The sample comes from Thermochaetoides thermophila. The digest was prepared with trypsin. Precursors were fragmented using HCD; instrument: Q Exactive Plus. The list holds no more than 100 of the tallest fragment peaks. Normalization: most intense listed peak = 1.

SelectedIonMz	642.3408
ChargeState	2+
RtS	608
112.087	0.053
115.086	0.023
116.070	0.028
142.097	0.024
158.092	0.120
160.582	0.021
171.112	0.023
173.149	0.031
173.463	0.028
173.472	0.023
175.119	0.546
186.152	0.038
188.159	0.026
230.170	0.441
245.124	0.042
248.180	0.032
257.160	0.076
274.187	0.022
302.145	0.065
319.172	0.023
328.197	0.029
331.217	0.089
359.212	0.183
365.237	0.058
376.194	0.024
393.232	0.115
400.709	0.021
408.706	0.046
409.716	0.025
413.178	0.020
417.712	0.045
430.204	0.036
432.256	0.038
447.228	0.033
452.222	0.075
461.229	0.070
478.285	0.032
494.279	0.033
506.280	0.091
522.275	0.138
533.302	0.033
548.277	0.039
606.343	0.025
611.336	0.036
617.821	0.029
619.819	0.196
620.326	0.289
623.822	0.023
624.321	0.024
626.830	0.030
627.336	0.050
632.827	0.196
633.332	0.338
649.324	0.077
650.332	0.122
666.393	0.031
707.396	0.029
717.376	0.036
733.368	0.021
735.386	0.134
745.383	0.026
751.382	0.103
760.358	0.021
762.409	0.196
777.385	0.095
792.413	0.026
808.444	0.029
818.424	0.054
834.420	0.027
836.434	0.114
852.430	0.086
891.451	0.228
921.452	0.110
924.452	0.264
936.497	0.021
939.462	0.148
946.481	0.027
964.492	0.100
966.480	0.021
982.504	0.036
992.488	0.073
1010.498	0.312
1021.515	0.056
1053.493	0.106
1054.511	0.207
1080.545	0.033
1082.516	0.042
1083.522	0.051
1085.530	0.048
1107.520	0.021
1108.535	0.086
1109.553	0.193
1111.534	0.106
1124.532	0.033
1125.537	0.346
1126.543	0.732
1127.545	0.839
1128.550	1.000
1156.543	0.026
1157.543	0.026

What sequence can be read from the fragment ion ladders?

The precursor at m/z 642.3408, charge 2+, has a neutral mass of 1282.667 Da.

With water plus a proton (19.018) as the starting point, the y ladder from the C-terminus reads:
y1 175.119: +156.101 = R
y2 274.187: +99.068 = V
y4 432.256: +158.069 = a mass that would fit A + S, or G + T
y5 533.302: +101.046 = T
y7 762.409: +229.107 = a mass that would fit Q + T
y8 891.451: +129.042 = E
Gap between the last y ion and the whole peptide (MH+): 392.22 = Y with the terminal +229.16

b ions read from the N-terminal end; the starting point is a proton (1.007):
b1 393.232: +392.225 = Y with the terminal +229.16
b2 522.275: +129.043 = E
b3 650.332: +128.057 = Q
b4 751.382: +101.050 = T
b5 852.430: +101.048 = T
b6 939.462: +87.032 = S
b7 1010.498: +71.036 = A
From the last b ion to the whole peptide (MH+, less water): 255.17 = a mass that would fit R + V

The matched peptide reads (tmt)-YEQTTSAVR and has a calculated mass of 1282.672 Da.

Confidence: secure
What each peak is: {"y1": 175.119, "y2": 274.187, "y4": 432.256, "y5": 533.302, "y7": 762.409, "y8": 891.451, "b1": 393.232, "b2": 522.275, "b3": 650.332, "b4": 751.382, "b5": 852.430, "b6": 939.462, "b7": 1010.498, "y1-NH3": 158.092, "y2-NH3": 257.160, "y3-NH3": 328.197, "y7-NH3": 745.383, "b4-H2O": 733.368, "b5-H2O": 834.420, "b6-H2O": 921.452, "b7-H2O": 992.488, "a1": 365.237, "a2": 494.279, "a7": 982.504, "precursor-H2O^2": 633.332, "imm(R-NH3)": 112.087, "intact tag": 230.170}